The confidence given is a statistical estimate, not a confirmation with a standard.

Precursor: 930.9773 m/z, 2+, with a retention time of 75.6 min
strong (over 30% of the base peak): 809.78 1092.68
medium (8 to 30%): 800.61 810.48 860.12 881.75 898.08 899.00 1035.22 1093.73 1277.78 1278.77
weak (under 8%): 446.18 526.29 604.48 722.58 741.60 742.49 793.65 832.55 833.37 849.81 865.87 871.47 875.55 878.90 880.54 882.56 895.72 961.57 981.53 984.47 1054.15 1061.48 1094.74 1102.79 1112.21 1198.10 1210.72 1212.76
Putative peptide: SGVPGSVGQPDGTVVSYVR (90%)
PTMs: none | Calculated monoisotopic mass: 1859.9377 Da | Cleavages seen: 5 of 18 | Protein: PGF-pre-PGF domain-containing protein (JK351_08590, A0A8T5CXH3) | Protein's organism: Haloferax volcanii | Precursor neutral mass: 1859.940 Da
Fragment assignments: 722.58 -> y6, 800.61 -> y16-18^2, 809.78 -> y16^2, 880.54 -> y8, 981.53 -> b11, 1092.68 -> y10, 1093.73 -> y10 M+1, 1210.72 -> a14, 1277.78 -> y12, 1278.77 -> y12 M+1

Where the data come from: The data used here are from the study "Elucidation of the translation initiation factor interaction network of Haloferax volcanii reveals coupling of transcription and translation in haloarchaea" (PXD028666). Taxon: Haloferax volcanii. Sample conditions: material: cytoplasmic extract, nickel affinity eluate; extract: His6-tag co-affinity isolation, tryptic digest. Proteolytic enzyme: trypsin. Fragmentation: CID; instrument: LTQ Orbitrap Velos. Expect fragment mass errors of up to 0.5 m/z.